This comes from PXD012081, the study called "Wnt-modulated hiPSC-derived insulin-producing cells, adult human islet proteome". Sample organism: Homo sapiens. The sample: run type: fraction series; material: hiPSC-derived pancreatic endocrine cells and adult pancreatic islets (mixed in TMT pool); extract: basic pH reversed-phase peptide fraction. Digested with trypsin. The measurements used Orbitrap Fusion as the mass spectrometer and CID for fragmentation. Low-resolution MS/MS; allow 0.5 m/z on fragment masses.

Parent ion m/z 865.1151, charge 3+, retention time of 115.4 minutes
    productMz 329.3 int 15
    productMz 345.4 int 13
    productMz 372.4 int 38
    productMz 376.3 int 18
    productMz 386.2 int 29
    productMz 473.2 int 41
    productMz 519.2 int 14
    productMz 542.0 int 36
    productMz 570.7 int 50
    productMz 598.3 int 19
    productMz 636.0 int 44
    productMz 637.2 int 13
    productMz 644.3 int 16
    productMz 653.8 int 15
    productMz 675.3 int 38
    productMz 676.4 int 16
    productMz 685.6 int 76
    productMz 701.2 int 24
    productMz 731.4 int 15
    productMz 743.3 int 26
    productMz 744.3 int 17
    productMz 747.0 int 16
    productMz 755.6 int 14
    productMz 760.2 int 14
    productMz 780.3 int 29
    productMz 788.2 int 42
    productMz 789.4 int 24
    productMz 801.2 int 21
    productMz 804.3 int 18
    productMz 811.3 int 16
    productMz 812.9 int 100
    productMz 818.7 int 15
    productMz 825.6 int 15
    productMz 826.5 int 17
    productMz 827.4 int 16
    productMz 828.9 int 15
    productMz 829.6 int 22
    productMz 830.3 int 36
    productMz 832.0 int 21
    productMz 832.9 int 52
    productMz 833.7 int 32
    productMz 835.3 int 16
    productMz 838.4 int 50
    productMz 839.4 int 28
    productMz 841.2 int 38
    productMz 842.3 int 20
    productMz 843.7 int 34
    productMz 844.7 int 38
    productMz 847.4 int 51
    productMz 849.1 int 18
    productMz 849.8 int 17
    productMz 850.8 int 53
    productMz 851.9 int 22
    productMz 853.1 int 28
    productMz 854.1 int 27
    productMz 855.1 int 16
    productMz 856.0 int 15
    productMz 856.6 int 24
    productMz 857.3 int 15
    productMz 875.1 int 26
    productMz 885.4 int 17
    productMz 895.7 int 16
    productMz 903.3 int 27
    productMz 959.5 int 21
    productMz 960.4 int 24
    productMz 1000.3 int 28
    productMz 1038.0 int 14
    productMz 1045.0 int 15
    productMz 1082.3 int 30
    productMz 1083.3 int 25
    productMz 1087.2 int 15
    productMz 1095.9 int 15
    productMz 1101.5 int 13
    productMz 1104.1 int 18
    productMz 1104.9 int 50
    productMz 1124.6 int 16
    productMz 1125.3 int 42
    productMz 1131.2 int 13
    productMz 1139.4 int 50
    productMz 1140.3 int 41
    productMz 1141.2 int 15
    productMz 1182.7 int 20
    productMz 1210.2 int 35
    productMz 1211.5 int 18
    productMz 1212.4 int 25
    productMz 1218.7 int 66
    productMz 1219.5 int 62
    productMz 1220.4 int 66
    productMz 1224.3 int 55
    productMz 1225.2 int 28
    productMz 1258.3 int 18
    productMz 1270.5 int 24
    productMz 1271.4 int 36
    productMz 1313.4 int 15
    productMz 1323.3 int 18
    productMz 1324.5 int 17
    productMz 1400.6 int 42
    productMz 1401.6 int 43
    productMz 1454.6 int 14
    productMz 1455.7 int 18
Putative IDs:
1. [+229.1629]-N[+0.9840]GSGELSYGEVMGPLEK[+229.1629]PGGR (near certain, 98%)
Modifications: a TMT 6/10/11-plex tag on the N-terminus, deamidation on N1 and a TMT 6/10/11-plex tag on K17
Elemental formula: C106[13C]8H183N27[15N]2O37S
Monoisotopic mass: 2592.3259 Da
Bond coverage: 12 of 20
Precursor neutral mass: 2592.323 Da
Order not shown by the fragments: S3-E5, Y8-E10, P14-E16, P18-G20
Assignments:
386.2,y4
636.0,y10++
675.3,b5
676.4,b5 isotope
685.6,y11++
731.4,y19+++
743.3,y5
788.2,b6
875.1,b7
903.3,y15++
1082.3,y8
1083.3,y8 isotope
1104.9,b17++
1125.3,y20++
1139.4,y9
1140.3,y9 isotope
1210.2,b20++
1224.3,b10
1225.2,b10 isotope
1270.5,y10
1323.3,b11
1324.5,b11 isotope
1454.6,b12